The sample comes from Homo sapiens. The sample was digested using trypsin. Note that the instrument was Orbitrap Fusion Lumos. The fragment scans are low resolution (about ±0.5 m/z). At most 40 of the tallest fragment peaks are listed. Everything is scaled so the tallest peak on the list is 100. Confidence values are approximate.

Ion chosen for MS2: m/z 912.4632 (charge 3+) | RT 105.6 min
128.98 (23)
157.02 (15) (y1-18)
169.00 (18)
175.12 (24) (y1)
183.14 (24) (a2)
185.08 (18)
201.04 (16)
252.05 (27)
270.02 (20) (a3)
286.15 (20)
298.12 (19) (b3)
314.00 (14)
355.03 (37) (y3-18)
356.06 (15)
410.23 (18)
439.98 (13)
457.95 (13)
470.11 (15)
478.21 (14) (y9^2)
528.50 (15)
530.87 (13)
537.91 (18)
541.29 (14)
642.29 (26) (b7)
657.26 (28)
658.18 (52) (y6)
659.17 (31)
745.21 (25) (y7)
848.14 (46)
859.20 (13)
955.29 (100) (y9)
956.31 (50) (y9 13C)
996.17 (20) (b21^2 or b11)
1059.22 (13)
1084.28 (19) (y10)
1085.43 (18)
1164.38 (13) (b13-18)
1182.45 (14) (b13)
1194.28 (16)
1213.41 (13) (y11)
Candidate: LPSSSGLPAADVSPATAEEPLSPSTPTR
Confidence in the match: fairly confident
Modified residues: none; Elemental formula: C117H191N31O44; Calculated mass: 2734.3661 Da; Explained intensity: 53%; Backbone bonds with an ion: 9 of 27; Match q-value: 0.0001; Protein's organism: Homo sapiens; Stretches of unproven order: L1-S3, S4-L7, P8-S13, P14-A17, P20-L21, P23-T27